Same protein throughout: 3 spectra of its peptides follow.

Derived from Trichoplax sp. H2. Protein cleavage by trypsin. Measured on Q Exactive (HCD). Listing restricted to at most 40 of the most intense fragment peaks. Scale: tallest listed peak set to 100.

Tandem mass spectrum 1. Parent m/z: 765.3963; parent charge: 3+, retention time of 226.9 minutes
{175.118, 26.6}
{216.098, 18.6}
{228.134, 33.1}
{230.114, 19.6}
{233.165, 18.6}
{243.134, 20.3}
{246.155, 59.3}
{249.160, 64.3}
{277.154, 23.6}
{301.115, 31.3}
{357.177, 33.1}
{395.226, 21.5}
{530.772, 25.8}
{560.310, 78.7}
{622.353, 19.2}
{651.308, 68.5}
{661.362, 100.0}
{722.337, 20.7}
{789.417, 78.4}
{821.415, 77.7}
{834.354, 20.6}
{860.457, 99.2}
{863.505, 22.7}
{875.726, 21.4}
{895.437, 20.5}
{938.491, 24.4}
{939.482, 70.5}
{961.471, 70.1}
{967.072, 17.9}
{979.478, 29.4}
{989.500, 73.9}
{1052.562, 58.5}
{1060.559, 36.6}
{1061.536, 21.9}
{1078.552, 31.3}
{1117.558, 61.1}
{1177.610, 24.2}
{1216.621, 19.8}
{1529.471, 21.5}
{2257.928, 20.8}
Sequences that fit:
#1 DALDHVAVGTVVQEAQTSNIAR (prob. 0.99)
Fragment assignments: 175.118 y1 | 246.155 y2 | 560.310 y5 | 661.362 y6 | 789.417 y7 | 860.457 y8 | 989.500 y9 | 1117.558 y10 | 1216.621 y11 | 651.308 b6 | 722.337 b7 | 821.415 b8 | 979.478 b10 | 1078.552 b11 | 1177.610 b12 | 961.471 b10-H2O | 1060.559 b11-H2O | 530.772 b11-H2O²⁺ | 228.134 internal-VQ | 230.114 internal-QT | 357.177 internal-VQE

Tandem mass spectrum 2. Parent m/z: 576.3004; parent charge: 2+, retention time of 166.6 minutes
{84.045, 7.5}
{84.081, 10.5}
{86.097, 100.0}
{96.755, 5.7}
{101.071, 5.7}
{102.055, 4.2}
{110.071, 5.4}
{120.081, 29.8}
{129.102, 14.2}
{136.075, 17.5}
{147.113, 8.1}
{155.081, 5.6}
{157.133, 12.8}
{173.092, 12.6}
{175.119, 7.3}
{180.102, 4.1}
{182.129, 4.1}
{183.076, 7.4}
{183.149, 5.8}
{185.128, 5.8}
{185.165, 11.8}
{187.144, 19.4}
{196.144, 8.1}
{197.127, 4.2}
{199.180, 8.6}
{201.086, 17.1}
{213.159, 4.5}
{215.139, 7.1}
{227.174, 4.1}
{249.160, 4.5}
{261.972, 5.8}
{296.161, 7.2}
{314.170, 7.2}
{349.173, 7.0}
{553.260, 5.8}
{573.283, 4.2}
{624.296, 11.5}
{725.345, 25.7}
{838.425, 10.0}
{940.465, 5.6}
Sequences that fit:
#1 EALLTAGFSDK (prob. 0.99)
Fragment assignments: 147.113 y1 | 349.173 y3 | 553.260 y5 | 624.296 y6 | 725.345 y7 | 838.425 y8 | 201.086 b2 | 314.170 b3 | 129.102 y1-H2O | 183.076 b2-H2O | 296.161 b3-H2O | 102.055 a1 | 173.092 a2 | 157.133 internal-AL-CO | 185.128 internal-AL | 187.144 internal-LT-CO | 197.127 internal-LT-H2O | 199.180 internal-LL-CO | 215.139 internal-LT | 227.174 internal-LL | 84.045 imm(E-H2O) | 84.081 imm(K-NH3) | 86.097 imm(L/I) | 120.081 imm(F)

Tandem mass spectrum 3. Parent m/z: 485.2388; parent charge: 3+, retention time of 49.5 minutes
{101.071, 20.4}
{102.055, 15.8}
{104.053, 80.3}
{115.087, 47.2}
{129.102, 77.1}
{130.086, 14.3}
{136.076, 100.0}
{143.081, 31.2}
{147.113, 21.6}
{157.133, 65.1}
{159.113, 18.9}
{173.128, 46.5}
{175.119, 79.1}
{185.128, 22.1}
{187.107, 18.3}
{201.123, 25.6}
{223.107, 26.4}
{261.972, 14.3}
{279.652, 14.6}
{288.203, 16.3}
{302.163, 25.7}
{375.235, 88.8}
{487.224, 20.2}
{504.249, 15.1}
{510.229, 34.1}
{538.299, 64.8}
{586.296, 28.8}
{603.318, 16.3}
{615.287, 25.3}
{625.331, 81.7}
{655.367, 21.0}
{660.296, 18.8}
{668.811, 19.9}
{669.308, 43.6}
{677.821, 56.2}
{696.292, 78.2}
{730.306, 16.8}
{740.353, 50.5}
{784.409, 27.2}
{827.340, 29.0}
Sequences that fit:
#1 VSRNEQDSYSIR (prob. 0.99)
Fragment assignments: 175.119 y1 | 288.203 y2 | 375.235 y3 | 538.299 y4 | 625.331 y5 | 740.353 y6 | 677.821 y11²⁺ | 187.107 b2 | 586.296 b5 | 668.811 y11-H2O²⁺ | 669.308 y11-NH3²⁺ | 159.113 a2 | 173.128 internal-SI-CO | 201.123 internal-SI | 487.224 internal-SRNE | 101.071 imm(Q) | 102.055 imm(E) | 136.076 imm(Y)

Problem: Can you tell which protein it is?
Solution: acetyl-CoA C-acyltransferase (TRIADDRAFT_50073, B3RSZ4, Trichoplax adhaerens).

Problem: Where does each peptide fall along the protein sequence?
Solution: DALDHVAVGTVVQEAQTSNIAR (46-67), EALLTAGFSDK (68-78), VSRNEQDSYSIR (186-197).

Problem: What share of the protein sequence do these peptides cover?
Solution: Of the 426 residues in the protein, the peptides cover 45, or 11%.